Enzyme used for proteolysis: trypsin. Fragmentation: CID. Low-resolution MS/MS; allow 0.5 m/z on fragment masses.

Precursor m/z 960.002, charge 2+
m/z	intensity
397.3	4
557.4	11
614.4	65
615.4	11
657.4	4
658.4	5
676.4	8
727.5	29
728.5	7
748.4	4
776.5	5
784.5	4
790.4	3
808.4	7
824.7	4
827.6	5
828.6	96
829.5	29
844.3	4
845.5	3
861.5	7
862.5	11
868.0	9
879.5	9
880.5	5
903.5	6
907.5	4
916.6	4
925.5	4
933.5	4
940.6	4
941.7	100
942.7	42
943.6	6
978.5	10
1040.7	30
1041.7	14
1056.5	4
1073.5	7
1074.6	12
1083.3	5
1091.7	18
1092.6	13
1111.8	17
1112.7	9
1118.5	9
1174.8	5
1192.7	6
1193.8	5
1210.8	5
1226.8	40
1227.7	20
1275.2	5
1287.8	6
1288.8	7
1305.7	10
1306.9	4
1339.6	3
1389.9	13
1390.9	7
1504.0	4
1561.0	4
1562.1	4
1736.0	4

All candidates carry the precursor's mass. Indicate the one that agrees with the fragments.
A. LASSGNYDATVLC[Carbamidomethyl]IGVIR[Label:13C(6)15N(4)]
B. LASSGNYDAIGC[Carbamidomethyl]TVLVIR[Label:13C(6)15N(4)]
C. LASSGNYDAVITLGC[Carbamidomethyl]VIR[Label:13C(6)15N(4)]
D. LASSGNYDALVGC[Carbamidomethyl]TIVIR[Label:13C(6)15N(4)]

C, which is LASSGNYDAVITLGC[Carbamidomethyl]VIR[Label:13C(6)15N(4)]. Matched b and y fragment ions: 14 for A, 12 for B, 21 for C and 14 for D.

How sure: 99%
Annotation:
y3 397.3
y4 557.4
y5 614.4
y6 727.5
y7 828.6
y8 941.7
y9 1040.7
y10 1111.8
y11 1226.8
y12 1389.9
y13 1504.0
y14 1561.0
y15++ 824.7
y16++ 868.0
y17++ 903.5
b8 808.4
b9 879.5
b10 978.5
b11 1091.7
b12 1192.7
b13 1305.7
b7-NH3 676.4
b8-H2O 790.4
b9-H2O 861.5
b9-NH3 862.5
b11-NH3 1074.6
b12-H2O 1174.8
b13-H2O 1287.8
b13-NH3 1288.8
y5 M+1 615.4
y6 M+1 728.5
y7 M+1 829.5
b9 M+1 880.5
y8 M+1 942.7
y9 M+1 1041.7
b11 M+1 1092.6
y10 M+1 1112.7
b12 M+1 1193.8
y11 M+1 1227.7
b13 M+1 1306.9
y12 M+1 1390.9
y14 M+1 1562.1